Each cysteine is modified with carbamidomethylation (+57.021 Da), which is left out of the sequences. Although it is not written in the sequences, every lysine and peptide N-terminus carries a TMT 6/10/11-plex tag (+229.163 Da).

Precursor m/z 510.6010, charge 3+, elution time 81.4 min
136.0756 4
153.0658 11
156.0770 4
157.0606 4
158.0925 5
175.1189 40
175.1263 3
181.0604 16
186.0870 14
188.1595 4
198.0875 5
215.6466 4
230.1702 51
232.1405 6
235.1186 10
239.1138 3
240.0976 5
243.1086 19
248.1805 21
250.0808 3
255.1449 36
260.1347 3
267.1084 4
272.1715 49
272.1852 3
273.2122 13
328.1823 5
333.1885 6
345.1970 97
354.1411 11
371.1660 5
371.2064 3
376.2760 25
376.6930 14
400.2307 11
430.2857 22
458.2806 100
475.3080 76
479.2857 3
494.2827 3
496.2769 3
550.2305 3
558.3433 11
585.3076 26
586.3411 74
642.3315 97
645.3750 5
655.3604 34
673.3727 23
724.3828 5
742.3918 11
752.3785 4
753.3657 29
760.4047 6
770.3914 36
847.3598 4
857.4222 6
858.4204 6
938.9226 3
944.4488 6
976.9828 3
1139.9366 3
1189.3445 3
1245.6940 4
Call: DLQSSQGGQQPR
Match probability: 0.99
Modified residues: only the fixed ones; Intensity explained: 73%; Order taken from the database: G8-Q9
Explained peaks: 158.0925 (y(1)-NH3); 175.1189 (y(1)); 186.0870 (QG internal); 230.1702 (intact tag); 243.1086 (QGG internal); 255.1449 (y(2)-NH3); 272.1715 (y(2)); 345.1970 (b(1)); 371.1660 (QGGQ internal); 400.2307 (y(3)); 430.2857 (a(2)); 458.2806 (b(2)); 558.3433 (a(3)); 585.3076 (y(5)); 586.3411 (b(3)); 642.3315 (y(6)); 645.3750 (a(4)); 655.3604 (b(4)-H2O); 673.3727 (b(4)); 742.3918 (b(5)-H2O); 753.3657 (y(7)-NH3); 760.4047 (b(5)); 770.3914 (y(7)); 857.4222 (y(8)); 858.4204 (y(8) M+1); 944.4488 (y(9))

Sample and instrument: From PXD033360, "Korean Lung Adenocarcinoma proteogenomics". The material is from Homo sapiens. Conditions of this sample: material: lung tissue; clinical group: never-smoker lung adenocarcinoma without EGFR or ALK alteration; extract: tryptic peptides, high-pH reversed-phase fraction, global proteome; fraction: 22. The sample was digested using trypsin. Fragmentation: HCD; instrument: Q Exactive.